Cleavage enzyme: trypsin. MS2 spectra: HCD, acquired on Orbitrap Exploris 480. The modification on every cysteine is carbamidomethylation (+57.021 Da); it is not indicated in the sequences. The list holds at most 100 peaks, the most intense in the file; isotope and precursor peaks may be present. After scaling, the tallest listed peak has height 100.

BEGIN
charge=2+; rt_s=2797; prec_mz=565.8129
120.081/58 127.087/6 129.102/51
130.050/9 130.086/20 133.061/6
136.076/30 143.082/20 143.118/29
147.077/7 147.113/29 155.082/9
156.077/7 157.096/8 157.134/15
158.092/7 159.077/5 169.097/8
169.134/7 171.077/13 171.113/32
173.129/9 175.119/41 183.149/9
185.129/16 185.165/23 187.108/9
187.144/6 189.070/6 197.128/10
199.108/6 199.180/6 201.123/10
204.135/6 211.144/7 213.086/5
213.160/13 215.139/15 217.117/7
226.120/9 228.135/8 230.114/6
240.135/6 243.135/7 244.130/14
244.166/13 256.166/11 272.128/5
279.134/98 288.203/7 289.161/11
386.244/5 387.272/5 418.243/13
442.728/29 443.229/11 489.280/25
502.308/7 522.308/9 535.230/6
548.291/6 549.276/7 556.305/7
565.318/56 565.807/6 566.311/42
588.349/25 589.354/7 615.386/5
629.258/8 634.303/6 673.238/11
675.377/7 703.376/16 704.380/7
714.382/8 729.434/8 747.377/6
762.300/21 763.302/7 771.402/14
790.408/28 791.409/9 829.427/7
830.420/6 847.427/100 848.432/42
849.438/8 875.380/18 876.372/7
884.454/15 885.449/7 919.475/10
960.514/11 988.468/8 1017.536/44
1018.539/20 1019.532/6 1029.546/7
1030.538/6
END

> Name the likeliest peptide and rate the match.
#1 IGIGSDVAGSVR [near certain, 99%]

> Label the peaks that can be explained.
143.118 (a2); 158.092 (y1-17); 171.113 (b2); 175.119 (y1); 226.120 (int GSV-18); 228.135 (int GIG); 244.130 (int GSV); 418.243 (y4); 489.280 (y5); 588.349 (y6); 589.354 (y6 13C); 703.376 (y7); 704.380 (y7 13C); 790.408 (y8); 791.409 (y8 13C); 847.427 (y9); 848.432 (y9 13C); 849.438 (y9 13C2); 960.514 (y10); 1017.536 (y11); 1018.539 (y11 13C)

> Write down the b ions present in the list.
b2.

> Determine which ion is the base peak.
The ion at m/z 847.427 is y9, corresponding to the last 9 residues (GSDVAGSVR), charge 1+.